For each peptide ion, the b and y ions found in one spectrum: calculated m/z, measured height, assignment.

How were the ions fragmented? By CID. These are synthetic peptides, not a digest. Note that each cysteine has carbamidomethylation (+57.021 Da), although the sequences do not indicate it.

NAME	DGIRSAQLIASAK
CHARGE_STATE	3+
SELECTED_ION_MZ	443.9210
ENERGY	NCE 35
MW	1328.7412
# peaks
[147.113,5] "y1"
[173.056,2] "b2"
[245.155,11] "y5^2"
[286.140,11] "b3"
[300.659,9] "b6^2"
[301.697,14] "y6^2"
[305.182,9] "y3"
[364.688,50] "b7^2"
[365.727,14] "y7^2"
[376.219,64] "y4"
[401.245,5] "y8^2"
[421.230,43] "b8^2"
[477.772,20] "b9^2"
[489.303,59] "y5"
[513.291,20] "b10^2"
[522.812,100] "y10^2"
[529.273,5] "b5"
[556.807,7] "b11^2"
[579.354,14] "y11^2"
[592.325,7] "b12^2"
[600.310,16] "b6"
[602.387,48] "y6"
[607.864,5] "y12^2"
[728.369,18] "b7"
[730.446,7] "y7"
[841.453,16] "b8"
//

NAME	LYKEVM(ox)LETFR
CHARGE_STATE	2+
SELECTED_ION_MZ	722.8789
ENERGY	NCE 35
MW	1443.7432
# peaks
[277.155,3] "b2"
[322.187,5] "y2"
[405.250,8] "b3"
[406.702,3] "y6^2"
[423.235,19] "y3"
[520.758,3] "y8^2"
[534.292,27] "b4"
[552.278,24] "y4"
[562.289,1] "b9^2"
[584.805,100] "y9^2"
[633.361,19] "b5"
[635.823,7] "b10^2"
[665.362,24] "y5"
[666.337,40] "y10^2"
[780.396,7] "b6"
[812.397,28] "y6"
[893.480,7] "b7"
[911.466,43] "y7"
[1022.523,9] "b8"
[1040.508,49] "y8"
[1123.570,4] "b9"
[1168.603,11] "y9"
[1270.639,4] "b10"
//

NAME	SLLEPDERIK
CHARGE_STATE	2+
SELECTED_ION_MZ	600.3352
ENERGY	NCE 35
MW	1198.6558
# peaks
[201.123,10] "b2"
[314.207,14] "b3"
[379.214,13] "y6^2"
[416.298,5] "y3"
[443.250,18] "b4"
[500.277,30] "y8^2"
[527.282,2] "b9^2"
[545.341,23] "y4"
[556.819,4] "y9^2"
[655.330,3] "b6"
[660.367,2] "y5"
[757.420,100] "y6"
[784.372,2] "b7"
[886.463,21] "y7"
[940.473,1] "b8"
[999.547,11] "y8"
[1053.557,5] "b9"
//

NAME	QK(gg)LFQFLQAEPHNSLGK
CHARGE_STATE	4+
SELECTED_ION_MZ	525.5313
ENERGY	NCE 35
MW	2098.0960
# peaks
[316.182,5] "b4^2"
[328.180,1] "y6^2"
[360.853,6] "y10^3"
[371.204,24] "b2"
[376.706,33] "y7^2"
[380.211,17] "b5^2"
[398.547,27] "y11^3"
[404.250,1] "y4"
[441.227,5] "y8^2"
[447.570,24] "y12^3"
[453.745,27] "b6^2"
[476.746,44] "y9^2"
[484.288,6] "b3"
[490.256,7] "y13^3"
[510.287,22] "b7^2"
[518.293,2] "y5"
[539.279,3] "y14^3"
[540.775,81] "y10^2"
[565.958,4] "b13^3"
[574.317,6] "b8^2"
[576.974,5] "y15^3"
[594.969,5] "b14^3"
[597.317,100] "y11^2"
[609.835,3] "b9^2"
[631.356,9] "b4"
[632.664,2] "b15^3"
[651.671,5] "b16^3"
[655.352,1] "y6"
[657.686,3] "y16^3"
[670.852,73] "y12^2"
[674.356,7] "b10^2"
[734.881,3] "y13^2"
[752.405,9] "y7"
[759.415,6] "b5"
[881.448,1] "y8"
[891.950,1] "b14^2"
[906.483,8] "b6"
[952.485,2] "y9"
[1019.567,1] "b7"
//